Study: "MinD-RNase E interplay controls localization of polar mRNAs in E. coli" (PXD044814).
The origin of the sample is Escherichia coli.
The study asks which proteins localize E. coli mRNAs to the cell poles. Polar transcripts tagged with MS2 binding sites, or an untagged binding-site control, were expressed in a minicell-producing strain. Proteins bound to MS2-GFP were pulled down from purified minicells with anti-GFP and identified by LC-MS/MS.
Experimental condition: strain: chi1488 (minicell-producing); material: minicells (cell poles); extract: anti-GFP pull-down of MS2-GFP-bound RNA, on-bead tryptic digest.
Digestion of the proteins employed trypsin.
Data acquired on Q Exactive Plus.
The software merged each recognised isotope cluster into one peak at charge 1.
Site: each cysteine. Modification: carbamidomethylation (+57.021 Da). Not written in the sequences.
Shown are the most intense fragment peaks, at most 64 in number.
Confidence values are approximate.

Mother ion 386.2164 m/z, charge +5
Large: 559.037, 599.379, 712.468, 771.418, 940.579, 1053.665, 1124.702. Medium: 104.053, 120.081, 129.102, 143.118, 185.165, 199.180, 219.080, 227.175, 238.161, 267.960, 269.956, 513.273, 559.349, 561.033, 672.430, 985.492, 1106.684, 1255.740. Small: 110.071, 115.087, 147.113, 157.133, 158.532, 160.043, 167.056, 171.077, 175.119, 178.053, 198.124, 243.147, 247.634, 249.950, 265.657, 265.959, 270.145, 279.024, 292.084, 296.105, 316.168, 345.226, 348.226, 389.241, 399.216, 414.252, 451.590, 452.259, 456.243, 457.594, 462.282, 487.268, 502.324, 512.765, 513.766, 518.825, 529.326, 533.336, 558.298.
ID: LLNDTDMAIIDKRRPR
Estimated confidence: 99%
PTMs: none
Calculated mass: 1926.0469 Da
Matched intensity: 41%
From protein: Ribose-phosphate pyrophosphokinase (prs, P0A719)
Location: 183-198
Protein's organism: Escherichia coli
Precursor neutral mass: 1926.046 Da
Order not fixed by the main ion series: N3-D4, K12-P15
Annotated peaks:
- y9, 1124.702
- y8, 1053.665
- y5, 712.468
- y7, 940.579
- y10, 1255.740
- imm. M, 104.053
- a2, 199.180
- y9-H2O, 1106.684
- y5³⁺, 238.161
- b2, 227.175
- y6²⁺, 414.252
- y8-NH3²⁺, 518.825
- y11³⁺, 457.594
- internal MAI, 316.168
- y7-NH3²⁺, 462.282
- y5-NH3²⁺, 348.226
- b4, 456.243
- y1, 175.119